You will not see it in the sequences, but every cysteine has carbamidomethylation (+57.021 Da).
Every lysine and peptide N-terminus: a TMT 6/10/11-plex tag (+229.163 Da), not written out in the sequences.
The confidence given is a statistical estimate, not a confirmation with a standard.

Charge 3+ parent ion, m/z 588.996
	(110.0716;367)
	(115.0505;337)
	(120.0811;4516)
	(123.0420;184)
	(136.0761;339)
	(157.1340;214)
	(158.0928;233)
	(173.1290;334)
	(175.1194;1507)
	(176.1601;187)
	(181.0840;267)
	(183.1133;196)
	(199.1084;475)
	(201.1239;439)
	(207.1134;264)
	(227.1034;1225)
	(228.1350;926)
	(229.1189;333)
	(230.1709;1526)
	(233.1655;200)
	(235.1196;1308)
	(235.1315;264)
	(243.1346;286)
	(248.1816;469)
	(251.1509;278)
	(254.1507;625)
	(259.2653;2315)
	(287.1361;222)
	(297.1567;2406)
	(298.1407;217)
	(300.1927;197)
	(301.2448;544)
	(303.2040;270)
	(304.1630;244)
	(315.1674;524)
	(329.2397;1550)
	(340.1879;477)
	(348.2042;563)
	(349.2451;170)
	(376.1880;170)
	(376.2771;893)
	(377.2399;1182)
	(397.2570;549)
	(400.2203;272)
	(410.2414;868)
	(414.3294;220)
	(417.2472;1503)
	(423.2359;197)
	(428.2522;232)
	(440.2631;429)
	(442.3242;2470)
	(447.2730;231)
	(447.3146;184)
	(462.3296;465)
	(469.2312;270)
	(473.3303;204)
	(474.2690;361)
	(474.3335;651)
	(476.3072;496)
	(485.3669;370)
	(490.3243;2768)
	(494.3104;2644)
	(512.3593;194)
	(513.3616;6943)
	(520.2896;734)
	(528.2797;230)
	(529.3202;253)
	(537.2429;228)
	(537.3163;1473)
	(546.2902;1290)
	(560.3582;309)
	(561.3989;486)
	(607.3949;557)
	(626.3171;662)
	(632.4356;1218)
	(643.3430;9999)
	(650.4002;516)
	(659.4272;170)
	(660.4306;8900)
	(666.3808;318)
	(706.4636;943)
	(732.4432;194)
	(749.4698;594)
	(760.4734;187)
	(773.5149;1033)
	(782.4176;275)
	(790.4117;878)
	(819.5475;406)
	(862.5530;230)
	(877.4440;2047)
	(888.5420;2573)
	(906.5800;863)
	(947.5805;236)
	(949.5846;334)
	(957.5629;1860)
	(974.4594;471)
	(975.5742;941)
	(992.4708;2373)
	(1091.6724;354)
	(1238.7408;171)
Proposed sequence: VLAFIDSFPEIER
Probability: 99%
Elemental formula: C80[13C]4H130N17[15N]O23
Monoisotopic mass: 1763.9661 Da
Backbone bonds with an ion: 12 of 12
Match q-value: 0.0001
Protein match: Uncharacterized protein YlxP (ylxP, P32730)
Residues: 72-84
Protein's organism: Bacillus subtilis
Assignments:
* 175.1194 = y1
* 304.1630 = y2
* 417.2472 = y3
* 546.2902 = y4
* 643.3430 = y5
* 790.4117 = y6
* 877.4440 = y7
* 992.4708 = y8
* 329.2397 = b1
* 442.3242 = b2
* 513.3616 = b3
* 660.4306 = b4
* 773.5149 = b5
* 888.5420 = b6
* 975.5742 = b7
* 158.0928 = y1-NH3
* 287.1361 = y2-NH3
* 400.2203 = y3-NH3
* 528.2797 = y4-H2O
* 626.3171 = y5-NH3
* 974.4594 = y8-H2O
* 957.5629 = b7-H2O
* 301.2448 = a1
* 414.3294 = a2
* 485.3669 = a3
* 632.4356 = a4
* 947.5805 = a7
* 199.1084 = PE-CO internal
* 201.1239 = ID-CO internal
* 227.1034 = PE internal
* 229.1189 = ID internal
* 243.1346 = EI internal
* 340.1879 = PEI internal
* 376.1880 = FID internal
* 469.2312 = PEIE internal
* 120.0811 = imm(F)
* 230.1709 = whole tag

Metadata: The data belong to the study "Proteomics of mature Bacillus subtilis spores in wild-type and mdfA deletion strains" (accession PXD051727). Organism of origin: Bacillus subtilis PY79. Sample conditions: strain: PY79; material: mature spores; extract: high pH reversed-phase peptide fraction; fraction: 5. The digesting enzyme was trypsin. Acquisition was done on Orbitrap Fusion.